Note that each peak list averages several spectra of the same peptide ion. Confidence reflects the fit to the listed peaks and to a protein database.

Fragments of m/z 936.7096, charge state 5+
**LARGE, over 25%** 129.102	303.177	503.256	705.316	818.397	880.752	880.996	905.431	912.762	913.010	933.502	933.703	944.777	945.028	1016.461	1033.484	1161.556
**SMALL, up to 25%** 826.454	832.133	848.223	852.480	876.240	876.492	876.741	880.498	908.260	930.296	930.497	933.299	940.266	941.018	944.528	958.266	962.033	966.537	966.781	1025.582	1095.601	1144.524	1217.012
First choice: NSKIEISELNRVIQRLRSEIDNVKKQISNLQQSISDAEQR, probability 60%; or anything else, probability 40%
Fragment matches:
303.177	y2
503.256	y4
705.316	y6
818.397	y7
832.133	b21^3+
905.431	y8
933.299	precursor-NH3^5+
933.502	precursor-NH3^5+ M+1
933.703	precursor-NH3^5+ M+2
1016.461	y9-NH3
1025.582	b17^2+
1033.484	y9
1144.524	y10-NH3
1161.556	y10

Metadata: Sample from Homo sapiens. Precursors were fragmented using HCD.